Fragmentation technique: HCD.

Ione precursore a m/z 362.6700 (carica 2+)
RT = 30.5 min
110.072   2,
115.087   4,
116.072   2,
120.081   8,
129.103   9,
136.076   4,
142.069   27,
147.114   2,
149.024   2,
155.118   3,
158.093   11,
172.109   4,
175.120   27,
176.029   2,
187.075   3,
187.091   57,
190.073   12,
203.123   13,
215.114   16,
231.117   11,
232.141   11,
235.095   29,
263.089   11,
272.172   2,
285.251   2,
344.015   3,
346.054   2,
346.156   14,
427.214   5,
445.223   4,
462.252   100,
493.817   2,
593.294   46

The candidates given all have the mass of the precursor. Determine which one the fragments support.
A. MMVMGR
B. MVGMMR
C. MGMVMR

A, sequence MMVMGR. b and y ions matched: 5 for A, 3 for B and 2 for C.

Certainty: 90%
Peak annotations: 158.093 is y1-17, 175.120 is y1, 203.123 is internal-MV-28, 215.114 is y2-17, 231.117 is internal-MV, 232.141 is y2, 235.095 is a2, 263.089 is b2, 346.156 is y3-17, 445.223 is y4-17, 462.252 is y4, 593.294 is y5